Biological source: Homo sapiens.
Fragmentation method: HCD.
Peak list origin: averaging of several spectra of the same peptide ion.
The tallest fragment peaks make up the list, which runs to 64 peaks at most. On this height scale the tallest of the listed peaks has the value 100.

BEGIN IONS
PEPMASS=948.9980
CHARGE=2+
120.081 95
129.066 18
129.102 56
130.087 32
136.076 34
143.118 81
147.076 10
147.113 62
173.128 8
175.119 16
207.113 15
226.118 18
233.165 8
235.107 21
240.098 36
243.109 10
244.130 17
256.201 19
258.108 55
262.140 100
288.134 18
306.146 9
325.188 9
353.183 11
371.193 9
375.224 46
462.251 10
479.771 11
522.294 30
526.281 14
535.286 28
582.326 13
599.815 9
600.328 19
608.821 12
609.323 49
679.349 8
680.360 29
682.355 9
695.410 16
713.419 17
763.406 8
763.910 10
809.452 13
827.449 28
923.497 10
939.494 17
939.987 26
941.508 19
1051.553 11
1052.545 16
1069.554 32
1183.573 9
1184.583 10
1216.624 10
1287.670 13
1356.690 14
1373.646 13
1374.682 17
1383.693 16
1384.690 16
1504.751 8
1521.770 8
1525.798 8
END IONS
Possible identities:
  EQIMVLNNKFASFIDK, 98%
Modified residues: none; Intensity explained: 57%; Backbone bonds with an ion: 9 of 15; Source protein: Keratin, type II cytoskeletal 1b (KRT77, Q7Z794); Organism: Homo sapiens; Residues whose order the peaks leave open: E1-Q2, M4-N7, N8-F10
Peak labels:
y1: 147.11
y2: 262.14
y3: 375.22
y4: 522.29
y5: 609.32
y6: 680.36
y9++: 535.29
y13++: 763.91
b2: 258.11
b3: 371.19
y1-H2O: 129.10
y1-NH3: 130.09
y2-H2O: 244.13
y9-H2O: 1051.55
y9-H2O++: 526.28
b2-H2O: 240.10
b3-H2O: 353.18
b9-H2O: 1052.55
b12-H2O++: 679.35
b13-H2O: 1504.75
prec-H2O++: 939.99
int(SF-CO): 207.11
int(SF): 235.11
int(FAS-H2O): 288.13
int(FAS): 306.15
immonium F: 120.08